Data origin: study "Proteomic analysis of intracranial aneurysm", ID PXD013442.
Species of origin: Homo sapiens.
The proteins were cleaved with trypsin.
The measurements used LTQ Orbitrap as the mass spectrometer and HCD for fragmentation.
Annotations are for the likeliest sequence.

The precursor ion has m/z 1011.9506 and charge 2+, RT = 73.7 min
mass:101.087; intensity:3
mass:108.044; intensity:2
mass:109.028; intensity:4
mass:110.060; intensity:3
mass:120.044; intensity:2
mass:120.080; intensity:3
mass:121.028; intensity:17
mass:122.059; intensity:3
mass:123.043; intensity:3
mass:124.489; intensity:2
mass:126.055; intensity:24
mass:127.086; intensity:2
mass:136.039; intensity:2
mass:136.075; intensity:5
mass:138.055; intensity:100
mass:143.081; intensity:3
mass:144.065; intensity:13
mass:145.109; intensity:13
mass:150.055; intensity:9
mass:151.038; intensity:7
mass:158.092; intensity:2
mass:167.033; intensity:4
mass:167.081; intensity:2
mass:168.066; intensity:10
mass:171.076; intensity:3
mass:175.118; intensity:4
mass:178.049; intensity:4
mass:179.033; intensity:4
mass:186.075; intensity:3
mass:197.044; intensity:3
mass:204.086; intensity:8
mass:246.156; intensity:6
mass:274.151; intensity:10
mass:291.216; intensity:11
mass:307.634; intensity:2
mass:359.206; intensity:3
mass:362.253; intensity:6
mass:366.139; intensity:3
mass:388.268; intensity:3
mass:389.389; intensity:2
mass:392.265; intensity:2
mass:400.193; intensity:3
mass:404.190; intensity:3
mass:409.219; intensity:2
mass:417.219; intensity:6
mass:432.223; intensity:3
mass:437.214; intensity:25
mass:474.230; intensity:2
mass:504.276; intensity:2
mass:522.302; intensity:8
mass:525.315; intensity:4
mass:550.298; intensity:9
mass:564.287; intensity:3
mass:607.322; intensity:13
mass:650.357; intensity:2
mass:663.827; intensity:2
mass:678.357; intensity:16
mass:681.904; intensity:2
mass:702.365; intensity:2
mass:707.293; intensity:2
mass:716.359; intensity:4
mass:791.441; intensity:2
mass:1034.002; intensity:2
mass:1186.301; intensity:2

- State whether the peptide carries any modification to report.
  Yes, the peptide is modified: an iTRAQ 4-plex tag on the N-terminus, carbamidomethylation on C7, carbamidomethylation on C9 and carbamidomethylation on C11.

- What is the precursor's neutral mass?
  Multiplying (m/z − 1.00728) by 2 gives a neutral mass of 2021.887 Da.

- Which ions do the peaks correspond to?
  175.12 y1, 417.22 y4, 564.29 y5, 274.15 b1, 437.21 b2, 550.30 b3, 607.32 b4, 678.36 b5, 791.44 b6, 158.09 y1-NH3, 400.19 y4-NH3, 707.29 y6-NH3, 246.16 a1, 409.22 a2, 522.30 a3, 650.36 a5, 120.08 immonium F, 136.08 immonium Y, 145.11 whole tag

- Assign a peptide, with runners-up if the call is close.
  [+144.1021]-EYLGAIC[+57.0215]SC[+57.0215]TC[+57.0215]FGGQR (confidence 0.99)

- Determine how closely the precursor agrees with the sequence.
  We calculate m/z 1011.9512, so the error is -0.6 ppm.

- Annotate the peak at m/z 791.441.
  What appears at m/z 791.441 is b6, namely the first 6 residues (EYLGAI), charge 1+.